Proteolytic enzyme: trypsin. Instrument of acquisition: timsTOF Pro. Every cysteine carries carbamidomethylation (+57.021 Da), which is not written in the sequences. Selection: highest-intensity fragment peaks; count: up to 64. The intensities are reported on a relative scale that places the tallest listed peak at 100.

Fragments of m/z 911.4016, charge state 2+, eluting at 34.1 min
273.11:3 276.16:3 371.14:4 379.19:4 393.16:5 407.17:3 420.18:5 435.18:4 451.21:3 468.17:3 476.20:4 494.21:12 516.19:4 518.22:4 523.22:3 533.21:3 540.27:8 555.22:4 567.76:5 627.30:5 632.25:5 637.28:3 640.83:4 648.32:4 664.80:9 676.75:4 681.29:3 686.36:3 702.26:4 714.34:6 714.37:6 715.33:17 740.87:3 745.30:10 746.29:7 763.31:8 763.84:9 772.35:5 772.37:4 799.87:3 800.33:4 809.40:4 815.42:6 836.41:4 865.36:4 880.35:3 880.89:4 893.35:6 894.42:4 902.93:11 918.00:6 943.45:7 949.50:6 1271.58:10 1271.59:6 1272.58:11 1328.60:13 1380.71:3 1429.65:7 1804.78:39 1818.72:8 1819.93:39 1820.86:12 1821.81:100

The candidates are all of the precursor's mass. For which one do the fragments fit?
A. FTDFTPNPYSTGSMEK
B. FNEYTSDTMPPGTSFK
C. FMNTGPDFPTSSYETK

Candidate C: FMNTGPDFPTSSYETK.

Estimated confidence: 99%
Annotation: 540.27: y4; 627.30: y5 +S; 714.34: y6 +S; 1271.58: y11; 1328.60: y12 +G; 664.80: y12(2+); 1429.65: y13 +T; 715.33: y13(2+); 772.35: y14(2+) +N; 393.16: b3 +FMN; 494.21: b4 +T; 763.31: b7 +GPD; 894.42: y8-18; 763.84: y14-17(2+); 476.20: b4-18; 533.21: b5-18; 745.30: b7-18; 746.29: b7-17; 893.35: b8-17; 1821.81: parent; 1272.58: y11 iso1